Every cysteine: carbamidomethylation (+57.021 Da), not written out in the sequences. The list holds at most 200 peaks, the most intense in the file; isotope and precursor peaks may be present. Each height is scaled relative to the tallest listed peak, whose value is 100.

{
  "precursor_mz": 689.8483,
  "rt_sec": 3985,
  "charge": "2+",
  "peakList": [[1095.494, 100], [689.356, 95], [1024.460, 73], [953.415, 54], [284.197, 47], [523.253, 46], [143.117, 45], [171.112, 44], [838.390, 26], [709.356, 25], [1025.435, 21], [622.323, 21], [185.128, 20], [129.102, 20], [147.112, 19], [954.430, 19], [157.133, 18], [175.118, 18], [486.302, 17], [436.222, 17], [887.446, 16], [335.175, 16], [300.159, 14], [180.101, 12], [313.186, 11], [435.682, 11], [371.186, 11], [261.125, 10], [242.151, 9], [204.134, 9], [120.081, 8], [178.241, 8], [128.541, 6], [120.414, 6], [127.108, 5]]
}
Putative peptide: GILAADESVATM(+15.99)GK (prob. 0.99)
Explained intensity: 63%
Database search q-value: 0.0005
Neutral mass: 1377.682 Da
Residues the ladder does not order: G1-I2, A10-M12
Fragment matches:
y1 +K 147.112
y2 +G 204.134
y5 +ATM(+15.99) 523.253
y6 +V 622.323
y7 +S 709.356
y8 +E 838.390
y9 +D 953.415
y10 +A 1024.460
y11 +A 1095.494
b2 +GI 171.112
b3 +L 284.197
y1-H2O 129.102
a2 143.117
LA-CO internal 157.133
LA internal 185.128

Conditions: Recorded for this sample: organism: Lepyronia quadrangularis; material: spermatostyles (pooled from several males); extract: SDS-PAGE gel slice, in-gel tryptic digest; fraction: gel slice 4. The digest was prepared with trypsin. Spectra were acquired on Orbitrap Fusion Lumos.